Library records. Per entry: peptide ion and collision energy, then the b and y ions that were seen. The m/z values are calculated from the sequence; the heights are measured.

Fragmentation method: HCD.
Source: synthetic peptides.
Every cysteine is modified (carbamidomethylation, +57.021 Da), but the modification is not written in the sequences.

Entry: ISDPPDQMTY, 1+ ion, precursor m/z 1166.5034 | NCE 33
985.430; 50 <b9> / 884.382; 150 <b8> / 851.360; 1000 <y7> / 754.308; 100 <y6> / 753.341; 170 <b7> /
625.283; 20 <b6> / 542.228; 10 <y4> / 510.256; 20 <b5> / 413.203; 30 <b4> / 316.150; 30 <b3> /
283.129; 30 <y2>

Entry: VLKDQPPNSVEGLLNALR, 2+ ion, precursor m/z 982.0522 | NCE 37
1622.850; 110 <y15> / 1507.823; 60 <y14> / 1490.821; 140 <b14> / 1379.764; 1000 <y13> / 1282.711; 490 <y12> /
1185.659; 90 <y11> / 1071.616; 140 <y10> / 984.584; 110 <y9> / 885.515; 190 <y8> / 875.976; 30 <y16²⁺> /
756.473; 320 <y7> / 699.451; 50 <y6> / 690.386; 510 <y13²⁺> / 681.393; 30 <b6> / 641.859; 60 <y12²⁺> /
586.367; 70 <y5> / 584.340; 110 <b5> / 456.282; 190 <b4> / 359.240; 40 <y3> / 288.203; 30 <y2> /
213.160; 70 <b2> / 175.119; 240 <y1>

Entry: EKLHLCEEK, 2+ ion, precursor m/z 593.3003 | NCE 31
1056.551; 20 <y8> / 1039.488; 200 <b8> / 928.456; 810 <y7> / 910.445; 200 <b7> / 815.372; 1000 <y6> /
781.403; 60 <b6> / 678.313; 700 <y5> / 621.372; 110 <b5> / 565.229; 540 <y4> / 528.779; 330 <y8²⁺> /
520.247; 60 <b8²⁺> / 508.288; 150 <b4> / 464.731; 230 <y7²⁺> / 455.726; 20 <b7²⁺> / 408.189; 240 <y6²⁺> /
405.198; 80 <y3> / 371.229; 370 <b3> / 276.155; 340 <y2> / 258.145; 390 <b2> / 147.113; 350 <y1>

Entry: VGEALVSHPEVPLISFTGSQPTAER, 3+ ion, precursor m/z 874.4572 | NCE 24
1675.905; 30 <b16> / 1528.837; 70 <b15> / 1503.780; 20 <y14> / 1441.805; 200 <b14> / 1406.727; 10 <y13> /
1328.721; 280 <b13> / 1293.643; 60 <y12> / 1215.637; 10 <b12> / 1180.559; 400 <y11> / 1168.616; 10 <y22²⁺> /
1133.097; 20 <y21²⁺> / 1118.584; 540 <b11> / 1093.527; 240 <y10> / 1076.555; 30 <y20²⁺> / 1027.021; 20 <y19²⁺> /
1025.036; 60 <b20²⁺> / 1019.516; 70 <b10> / 961.007; 50 <b19²⁺> / 946.459; 740 <y9> / 917.491; 50 <b18²⁺> /
914.976; 20 <y17²⁺> / 888.980; 210 <b17²⁺> / 845.411; 960 <y8> / 838.456; 30 <b16²⁺> / 793.420; 70 <b8> /
788.390; 310 <y7> / 764.922; 260 <b15²⁺> / 752.394; 140 <y14²⁺> / 721.406; 230 <b14²⁺> / 701.358; 160 <y6> /
664.864; 350 <b13²⁺> / 656.361; 20 <b7> / 647.325; 40 <y12²⁺> / 608.322; 230 <b12²⁺> / 590.783; 40 <y11²⁺> /
573.299; 1000 <y5> / 569.329; 60 <b6> / 559.796; 100 <b11²⁺> / 547.267; 90 <y10²⁺> / 476.246; 20 <y4> /
473.733; 100 <y9²⁺> / 470.261; 70 <b5> / 375.199; 40 <y3> / 357.177; 30 <b4> / 304.162; 40 <y2> /
287.153; 10 <y5²⁺> / 286.140; 30 <b3> / 175.119; 40 <y1> / 157.097; 10 <b2>

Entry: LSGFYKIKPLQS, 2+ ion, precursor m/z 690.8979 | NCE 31
1267.704; 170 <y11> / 1180.672; 200 <y10> / 1147.687; 270 <b10> / 976.583; 420 <y8> / 937.551; 230 <b8> /
813.519; 400 <y7> / 809.456; 600 <b7> / 696.372; 320 <b6> / 685.424; 410 <y6> / 638.377; 360 <b11²⁺> /
634.356; 980 <y11²⁺> / 590.840; 680 <y10²⁺> / 572.340; 450 <y5> / 568.277; 120 <b5> / 562.329; 190 <y9²⁺> /
444.245; 1000 <y4> / 405.213; 180 <b4> / 258.145; 190 <b3> / 234.108; 440 <y2> / 201.123; 580 <b2>